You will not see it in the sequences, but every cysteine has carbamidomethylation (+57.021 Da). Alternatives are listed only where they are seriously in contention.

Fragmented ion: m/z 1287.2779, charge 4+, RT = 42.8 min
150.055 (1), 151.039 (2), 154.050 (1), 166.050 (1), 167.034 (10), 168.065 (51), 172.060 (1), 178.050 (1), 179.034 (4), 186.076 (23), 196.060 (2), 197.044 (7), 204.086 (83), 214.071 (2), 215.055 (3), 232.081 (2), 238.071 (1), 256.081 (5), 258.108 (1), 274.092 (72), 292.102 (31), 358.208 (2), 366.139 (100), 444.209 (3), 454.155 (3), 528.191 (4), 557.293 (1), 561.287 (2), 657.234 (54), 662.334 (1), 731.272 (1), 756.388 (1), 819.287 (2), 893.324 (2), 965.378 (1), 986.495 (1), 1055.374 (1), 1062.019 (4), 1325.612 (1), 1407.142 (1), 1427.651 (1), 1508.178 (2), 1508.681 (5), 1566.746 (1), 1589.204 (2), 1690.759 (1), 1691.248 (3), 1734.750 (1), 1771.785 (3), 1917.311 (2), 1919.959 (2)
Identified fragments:
| m/z | ion |
|---|---|
| 358.21 | y3 |
| 444.21 | b4 |
| 557.29 | b5 |
| 756.39 | b7 |
| 986.50 | b9-H2O |
| 168.07 | HexNAc-2H2O |
| 186.08 | HexNAc-H2O |
| 204.09 | HexNAc |
| 274.09 | NeuAc-H2O |
| 292.10 | NeuAc |
| 366.14 | HexHexNAc |
| 528.19 | Hex2HexNAc |
| 657.23 | HexHexNAcNeuAc |
| 1062.02 | Y1++ |
| 1325.61 | Y4++ |
| 1919.96 | Y0 |
| 258.11 | internal QE |
Leading candidate: SVQEIQATFFYFTPN(+3226.13)K (highly likely, 90%)
Mods: an N-glycan of composition HexNAc6Hex7NeuAc3 on N15 | Monoisotopic mass: 5145.0788 Da | Precursor error: +0.7 ppm | Intensity explained: 84% | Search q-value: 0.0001 | Precursor neutral mass: 5145.082 Da

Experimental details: Conditions of this sample: material: plasma. Protease: trypsin. The fragments were produced by HCD.